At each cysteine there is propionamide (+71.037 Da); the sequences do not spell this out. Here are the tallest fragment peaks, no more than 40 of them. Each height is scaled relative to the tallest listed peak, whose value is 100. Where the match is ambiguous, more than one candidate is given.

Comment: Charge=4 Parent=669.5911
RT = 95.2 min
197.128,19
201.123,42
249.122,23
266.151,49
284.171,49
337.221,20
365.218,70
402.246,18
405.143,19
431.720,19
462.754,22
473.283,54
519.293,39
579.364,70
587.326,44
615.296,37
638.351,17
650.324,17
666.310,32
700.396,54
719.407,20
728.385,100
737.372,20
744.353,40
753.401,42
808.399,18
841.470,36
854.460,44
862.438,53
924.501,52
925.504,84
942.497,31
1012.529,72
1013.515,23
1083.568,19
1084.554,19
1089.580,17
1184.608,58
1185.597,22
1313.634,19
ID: KIEDELITFVCETASATCPVVHK, 0.99
Monoisotopic mass: 2674.3346 Da
Error: +0.2 ppm
Share of listed intensity explained: 58%
Bond coverage: 15 of 22
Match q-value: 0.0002
Species: Homo sapiens
Observed mass: 2674.335 Da
Order not shown by the fragments: K1-E5, P19-V21, H22-K23
Matched peaks: PV internal = 197.128, TF internal = 249.122, y2 = 284.171, CET internal = 405.143, b8-H2O^2+ = 462.754, y5 = 579.364, b5 = 615.296, b6 = 728.385, b12-H2O^2+ = 737.372, y13^2+ = 744.353, y6 = 753.401, b7 = 841.470, y7 = 854.460, b8-H2O = 924.501, y8 = 925.504, b8 = 942.497, y9 = 1012.529, y10 = 1083.568, b9 = 1089.580, y11 = 1184.608, y12 = 1313.634

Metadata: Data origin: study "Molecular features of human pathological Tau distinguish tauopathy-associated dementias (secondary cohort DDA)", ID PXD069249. Sample organism: Homo sapiens. Pathological Tau was isolated from post-mortem brain tissue of people with different tauopathies to find disease-specific molecular features. This subset compares progressive supranuclear palsy, corticobasal degeneration and Pick's disease in one brain region (Brodmann area 39). Conditions of this sample: material: brain tissue, Brodmann area 39; extract: sarkosyl-insoluble fraction; clinical group: progressive supranuclear palsy. The digest was prepared with trypsin. Instrument and fragmentation method: Q Exactive HF, HCD.